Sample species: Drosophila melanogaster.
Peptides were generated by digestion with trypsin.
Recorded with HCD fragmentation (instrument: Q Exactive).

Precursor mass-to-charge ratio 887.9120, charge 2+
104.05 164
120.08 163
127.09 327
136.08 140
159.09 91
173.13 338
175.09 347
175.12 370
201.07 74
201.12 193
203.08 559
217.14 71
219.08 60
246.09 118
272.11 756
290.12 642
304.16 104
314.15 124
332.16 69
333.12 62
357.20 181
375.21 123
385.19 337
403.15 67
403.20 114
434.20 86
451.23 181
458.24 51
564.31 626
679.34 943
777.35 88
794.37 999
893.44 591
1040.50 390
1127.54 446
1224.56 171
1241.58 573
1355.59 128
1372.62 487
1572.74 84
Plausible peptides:
1. AMSIMNSFVN[Deamidated]DIFER (near certain, 99%)
Modifications: deamidation on N10; Formula: C77H119N19O25S2; Theoretical neutral mass: 1773.8066 Da; Precursor error: +1.6 ppm; Share of listed intensity explained: 91%; Bond coverage: 13 of 14; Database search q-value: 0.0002; Taxon: Drosophila melanogaster; Measured neutral mass: 1773.809 Da
Fragment matches:
104.05 164 M immonium
120.08 163 F immonium
127.09 327 ?
136.08 140 ?
159.09 91 ?
173.13 338 internal-SI-CO
175.09 347 a2
175.12 370 y1
201.07 74 internal-MS-H2O
201.12 193 internal-SI
203.08 559 b2
217.14 71 ?
219.08 60 internal-MS
246.09 118 internal-MN
272.11 756 b3-H2O
290.12 642 b3
304.16 104 y2
314.15 124 internal-MSI-H2O
332.16 69 internal-MSI
333.12 62 internal-MNS
357.20 181 ?
375.21 123 a4
385.19 337 b4-H2O
403.15 67 ?
403.20 114 b4
434.20 86 y3-NH3
451.23 181 y3
458.24 51 ?
564.31 626 y4
679.34 943 y5
777.35 88 ?
794.37 999 y6
893.44 591 y7
1040.50 390 y8
1127.54 446 y9
1224.56 171 y10-NH3
1241.58 573 y10
1355.59 128 y11-NH3
1372.62 487 y11
1572.74 84 y13